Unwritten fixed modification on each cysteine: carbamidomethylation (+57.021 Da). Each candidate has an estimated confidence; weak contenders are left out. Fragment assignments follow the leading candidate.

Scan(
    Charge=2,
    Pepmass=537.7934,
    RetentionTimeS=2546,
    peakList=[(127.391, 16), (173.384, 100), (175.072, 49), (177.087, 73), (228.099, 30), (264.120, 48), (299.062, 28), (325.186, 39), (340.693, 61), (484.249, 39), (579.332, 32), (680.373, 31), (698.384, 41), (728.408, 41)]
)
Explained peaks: 175.072 [internal SS]; 177.087 [y(2)]; 264.120 [y(3)]; 484.249 [b(5)]; 579.332 [b(6)-H2O]; 680.373 [b(7)-H2O]; 698.384 [b(7)]
Best hit: QAGINITLSSA (90%)
PTMs: none
Formula: C45H79N13O17
Calculated monoisotopic mass: 1073.5717 Da
Mass error: +0.5 ppm
Explained intensity: 50%
Bonds covered: 4 of 10
Order taken from the database: Q1-N5, I6-T7, S10-A11

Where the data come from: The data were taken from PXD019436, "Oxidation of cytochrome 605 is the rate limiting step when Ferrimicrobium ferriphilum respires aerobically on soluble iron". Taxonomy: Ferrimicrobium acidiphilum DSM 19497. Recorded for this sample: strain: DSM 19497; material: cells. Proteins were proteolysed with trypsin. Precursors were fragmented using HCD; instrument: Orbitrap Fusion.